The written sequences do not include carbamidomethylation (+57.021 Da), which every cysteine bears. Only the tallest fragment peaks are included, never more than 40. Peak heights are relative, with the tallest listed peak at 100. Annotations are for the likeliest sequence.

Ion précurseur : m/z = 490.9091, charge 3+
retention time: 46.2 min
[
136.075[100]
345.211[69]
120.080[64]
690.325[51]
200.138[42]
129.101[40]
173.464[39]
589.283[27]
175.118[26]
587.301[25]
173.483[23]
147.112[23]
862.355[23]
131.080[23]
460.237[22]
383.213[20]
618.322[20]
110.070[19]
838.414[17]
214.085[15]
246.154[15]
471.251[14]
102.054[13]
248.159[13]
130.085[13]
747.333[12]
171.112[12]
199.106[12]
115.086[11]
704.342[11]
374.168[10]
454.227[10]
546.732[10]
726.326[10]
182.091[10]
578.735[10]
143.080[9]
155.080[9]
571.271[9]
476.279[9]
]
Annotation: {"y1": 147.112, "y2": 248.159, "y3": 345.211, "y4": 460.237, "y5": 589.283, "y6": 690.325, "b4": 471.251, "b5": 618.322, "y1-H2O": 129.101, "y1-NH3": 130.085, "y5-H2O": 571.271, "b4-NH3": 454.227, "a2": 200.138, "int PT-CO": 171.112, "int PT": 199.106, "imm. E": 102.054, "imm. F": 120.080, "imm. Y": 136.075}
Proposed peptide: NIKDFYTEDPTK, 0.99
Formula: C66H99N15O23
Share of listed intensity explained: 61%
Precursor neutral mass: 1469.705 Da
Likely also present: QAIFM[Oxidation]DCGFHAR, 3+, precursor 490.22. Ions: y1 175.118, y2 246.154, y3 383.213, y5 587.301, y6 747.333, y7 862.355

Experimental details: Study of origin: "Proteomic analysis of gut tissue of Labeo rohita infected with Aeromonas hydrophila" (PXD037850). The sample material stems from Labeo rohita. Sample details: material: intestine tissue; treatment: vehicle (PBS injection); time: 48 hours post infection. Proteolysis was carried out with trypsin. Fragmentation was carried out by HCD, with Orbitrap Fusion as the instrument.